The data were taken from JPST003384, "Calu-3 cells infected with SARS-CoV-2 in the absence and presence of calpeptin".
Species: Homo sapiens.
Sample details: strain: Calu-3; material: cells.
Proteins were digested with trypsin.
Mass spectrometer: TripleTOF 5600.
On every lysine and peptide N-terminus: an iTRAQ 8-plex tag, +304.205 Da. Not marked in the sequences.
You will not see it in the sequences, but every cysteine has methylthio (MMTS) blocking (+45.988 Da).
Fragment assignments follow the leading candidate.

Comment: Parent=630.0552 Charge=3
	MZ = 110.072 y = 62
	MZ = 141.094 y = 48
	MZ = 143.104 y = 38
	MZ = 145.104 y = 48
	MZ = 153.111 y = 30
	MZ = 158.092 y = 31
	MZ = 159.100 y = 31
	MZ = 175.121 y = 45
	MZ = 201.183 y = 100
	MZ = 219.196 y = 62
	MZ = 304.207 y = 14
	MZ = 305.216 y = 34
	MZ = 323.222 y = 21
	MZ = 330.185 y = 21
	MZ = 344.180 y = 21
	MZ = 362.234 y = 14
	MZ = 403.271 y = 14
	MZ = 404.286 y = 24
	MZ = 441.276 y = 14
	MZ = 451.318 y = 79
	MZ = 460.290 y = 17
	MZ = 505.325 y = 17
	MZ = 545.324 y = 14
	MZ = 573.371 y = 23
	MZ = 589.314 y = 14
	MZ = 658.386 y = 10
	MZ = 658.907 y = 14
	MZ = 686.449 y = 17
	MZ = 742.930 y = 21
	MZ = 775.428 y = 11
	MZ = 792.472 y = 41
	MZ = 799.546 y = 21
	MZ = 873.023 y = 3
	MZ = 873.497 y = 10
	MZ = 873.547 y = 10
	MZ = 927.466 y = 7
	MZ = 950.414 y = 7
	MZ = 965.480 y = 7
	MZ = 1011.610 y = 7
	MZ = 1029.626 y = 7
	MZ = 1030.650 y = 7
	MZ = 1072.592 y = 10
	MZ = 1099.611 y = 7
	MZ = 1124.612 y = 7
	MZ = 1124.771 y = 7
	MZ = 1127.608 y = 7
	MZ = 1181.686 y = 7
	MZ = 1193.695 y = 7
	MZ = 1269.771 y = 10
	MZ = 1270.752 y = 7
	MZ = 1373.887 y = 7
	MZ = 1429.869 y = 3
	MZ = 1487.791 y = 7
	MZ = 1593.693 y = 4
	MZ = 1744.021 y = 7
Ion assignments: y1 (175.121), y4 (460.290), y5 (573.371), y6 (686.449), y7 (799.546), y9 (1029.626), y13^2+ (742.930), b1 (404.286), b2 (505.325), b7^2+ (545.324), b9^2+ (658.386), y1-17 (158.092), y9-18 (1011.610), y11-17 (1269.771), b7-17 (1072.592), int. TEI (344.180)
Suggested sequence: VTPTRTEIIILATR, 99%
Modified residues: only the fixed ones
Calculated monoisotopic mass: 1887.1460 Da
Precursor error: -1.2 ppm
Backbone bonds with an ion: 8 of 13
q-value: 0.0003
From protein: Small ribosomal subunit protein uS3 (RPS3, P23396)
Position in protein: 41-54
Organism: Homo sapiens
Precursor neutral mass: 1887.144 Da
Residues the ladder does not order: P3-R5, T6-E7, L11-T13